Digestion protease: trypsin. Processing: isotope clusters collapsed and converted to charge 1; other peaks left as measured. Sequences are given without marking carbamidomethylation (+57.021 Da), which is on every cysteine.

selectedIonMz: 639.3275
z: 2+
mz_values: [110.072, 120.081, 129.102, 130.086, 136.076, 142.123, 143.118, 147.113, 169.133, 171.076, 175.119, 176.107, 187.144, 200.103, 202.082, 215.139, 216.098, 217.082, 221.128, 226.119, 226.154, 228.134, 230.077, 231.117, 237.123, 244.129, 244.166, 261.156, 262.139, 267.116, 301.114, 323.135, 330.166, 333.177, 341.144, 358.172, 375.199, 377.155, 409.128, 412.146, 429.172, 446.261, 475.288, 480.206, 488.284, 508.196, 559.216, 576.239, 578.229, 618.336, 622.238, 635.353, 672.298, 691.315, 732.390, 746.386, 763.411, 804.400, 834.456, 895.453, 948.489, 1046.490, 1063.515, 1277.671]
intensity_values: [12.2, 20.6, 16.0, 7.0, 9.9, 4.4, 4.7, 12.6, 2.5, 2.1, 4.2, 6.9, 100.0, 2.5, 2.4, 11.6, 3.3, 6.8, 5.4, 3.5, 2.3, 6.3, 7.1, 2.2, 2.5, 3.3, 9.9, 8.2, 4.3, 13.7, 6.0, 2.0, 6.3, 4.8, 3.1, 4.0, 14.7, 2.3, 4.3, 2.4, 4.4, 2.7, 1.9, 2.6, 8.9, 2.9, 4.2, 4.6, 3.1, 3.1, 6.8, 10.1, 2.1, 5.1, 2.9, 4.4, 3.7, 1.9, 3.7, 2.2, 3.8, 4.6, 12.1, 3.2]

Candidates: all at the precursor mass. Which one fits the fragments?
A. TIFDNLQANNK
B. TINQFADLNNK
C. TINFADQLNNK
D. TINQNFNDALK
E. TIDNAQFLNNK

Answer E: TIDNAQFLNNK. How many b and y ions does each candidate match? 5 for A, 6 for B, 6 for C, 4 for D and 10 for E.

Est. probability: 0.99
Peak identities: 120.081 (imm(F)), 129.102 (y1-18), 130.086 (y1-17), 147.113 (y1), 187.144 (a2), 200.103 (internal-AQ), 202.082 (internal-DN-28), 215.139 (b2), 228.134 (internal-LN), 230.077 (internal-DN), 244.129 (y2-17), 261.156 (y2), 301.114 (internal-DNA), 330.166 (b3), 358.172 (y3-17), 375.199 (y3), 429.172 (internal-DNAQ), 488.284 (y4), 635.353 (y5), 746.386 (y6-17), 763.411 (y6), 948.489 (y8), 1046.490 (y9-17), 1063.515 (y9)